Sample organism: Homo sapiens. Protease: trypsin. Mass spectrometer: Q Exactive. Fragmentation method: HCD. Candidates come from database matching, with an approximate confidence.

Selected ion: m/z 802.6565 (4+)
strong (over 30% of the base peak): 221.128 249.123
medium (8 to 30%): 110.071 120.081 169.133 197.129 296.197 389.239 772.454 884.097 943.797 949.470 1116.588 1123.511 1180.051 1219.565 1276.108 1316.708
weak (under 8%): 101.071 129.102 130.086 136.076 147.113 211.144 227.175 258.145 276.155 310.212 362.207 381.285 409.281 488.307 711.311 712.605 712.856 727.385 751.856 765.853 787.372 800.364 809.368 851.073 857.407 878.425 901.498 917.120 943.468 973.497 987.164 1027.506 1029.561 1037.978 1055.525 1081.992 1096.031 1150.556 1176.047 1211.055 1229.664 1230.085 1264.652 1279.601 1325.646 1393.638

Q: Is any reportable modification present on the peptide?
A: Yes. Mods: carbamidomethylation on C9.

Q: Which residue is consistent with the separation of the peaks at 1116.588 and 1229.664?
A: Observed 113.076, residue mass 113.084, matched to leucine or isoleucine (L/I).

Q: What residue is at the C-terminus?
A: It is lysine (K).

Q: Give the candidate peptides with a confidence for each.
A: TFLPVVLSC[Carbamidomethyl]HDEIENHSLSQEGNLVLEK
Confidence: 99%

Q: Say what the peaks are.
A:
147.113 y1
276.155 y2
389.239 y3
488.307 y4
772.454 y7
901.498 y8
1029.561 y9
1116.588 y10
1229.664 y11
1316.708 y12
727.385 y13++
1027.506 y18++
1096.031 y19++
1176.047 y20++
1219.565 y21++
1276.108 y22++
851.073 y22+++
1325.646 y23++
884.097 y23+++
917.120 y24+++
949.470 y25+++
987.164 y26+++
249.123 b2
362.207 b3
129.102 y1-H2O
130.086 y1-NH3
258.145 y2-H2O
1211.055 y21-NH3++
221.128 a2
169.133 int PV-CO
197.129 int PV
211.144 int LP
296.197 int PVV
310.212 int LPV
409.281 int LPVV
101.071 imm. Q
110.071 imm. H
120.081 imm. F

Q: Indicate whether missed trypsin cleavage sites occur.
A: No site was missed.

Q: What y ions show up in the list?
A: y1, y2, y3, y4, y7, y8, y9, y10, y11, y12, y13, y18, y19, y20, y21, y22, y23, y24, y25 and y26.

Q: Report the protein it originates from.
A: Cardiomyopathy-associated protein 5 (CMYA5, Q8N3K9), residues 2722 to 2749.